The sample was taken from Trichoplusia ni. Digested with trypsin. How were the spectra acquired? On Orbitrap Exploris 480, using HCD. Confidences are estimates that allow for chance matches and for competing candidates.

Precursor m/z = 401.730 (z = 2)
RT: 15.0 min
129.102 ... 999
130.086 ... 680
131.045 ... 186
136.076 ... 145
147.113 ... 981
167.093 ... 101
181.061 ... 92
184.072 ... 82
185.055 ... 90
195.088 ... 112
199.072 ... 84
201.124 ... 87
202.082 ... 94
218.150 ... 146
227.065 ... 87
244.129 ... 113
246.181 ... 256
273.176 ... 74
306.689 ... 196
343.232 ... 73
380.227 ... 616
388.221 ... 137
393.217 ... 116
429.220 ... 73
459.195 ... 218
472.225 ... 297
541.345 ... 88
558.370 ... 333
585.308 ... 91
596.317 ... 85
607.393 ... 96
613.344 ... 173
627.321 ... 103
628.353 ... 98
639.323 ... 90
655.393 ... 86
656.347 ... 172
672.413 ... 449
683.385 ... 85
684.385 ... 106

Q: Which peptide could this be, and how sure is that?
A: [+43.0058]-SNARIAK (0.90)

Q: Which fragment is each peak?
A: {"y1-H2O": 129.102, "y1-NH3": 130.086, "b1": 131.045, "y1": 147.113, "y2-NH3": 201.124, "y2": 218.150, "p-NH3^2": 393.217, "b4": 472.225, "y5-NH3": 541.345, "y5": 558.370, "b5": 585.308, "a6": 628.353, "b6-NH3": 639.323, "y6-NH3": 655.393, "b6": 656.347, "y6": 672.413}

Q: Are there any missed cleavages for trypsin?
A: 1 found, after R4.

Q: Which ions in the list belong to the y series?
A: y1, y2, y5 and y6.

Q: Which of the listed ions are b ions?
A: b1, b4, b5 and b6.

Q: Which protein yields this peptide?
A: Uncharacterized protein LOC113494126 isoform X1 (LOC113494126, A0A7E5VIJ3), residues 5762 to 5768; number of other genes with the same peptide: 1.